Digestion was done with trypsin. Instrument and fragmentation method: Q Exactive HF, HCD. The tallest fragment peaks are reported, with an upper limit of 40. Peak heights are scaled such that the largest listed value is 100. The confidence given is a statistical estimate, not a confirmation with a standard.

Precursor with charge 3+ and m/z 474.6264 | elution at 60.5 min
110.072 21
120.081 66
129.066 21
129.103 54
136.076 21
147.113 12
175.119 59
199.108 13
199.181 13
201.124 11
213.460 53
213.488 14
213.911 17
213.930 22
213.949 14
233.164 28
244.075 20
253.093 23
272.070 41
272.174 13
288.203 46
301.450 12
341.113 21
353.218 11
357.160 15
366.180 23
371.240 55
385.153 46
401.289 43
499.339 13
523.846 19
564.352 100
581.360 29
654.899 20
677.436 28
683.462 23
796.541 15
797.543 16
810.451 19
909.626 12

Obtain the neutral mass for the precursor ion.
(m/z − 1.00728) × 3 = 1420.857 Da.

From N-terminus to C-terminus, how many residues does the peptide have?
A total of 12 residues.

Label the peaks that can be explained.
175.119 y1 +R; 371.240 y3 +PV; 499.339 y4 +K; 683.462 y6 +AL; 796.541 y7 +L; 909.626 y8 +L; 523.846 y9^2 +H; 581.360 y10^2 +D; 654.899 y11^2 +F; 810.451 b7; 233.164 a2; 366.180 internal-DHL; 110.072 imm H; 120.081 imm F

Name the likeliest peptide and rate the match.
LFDHLLALKPVR (prob. 99%)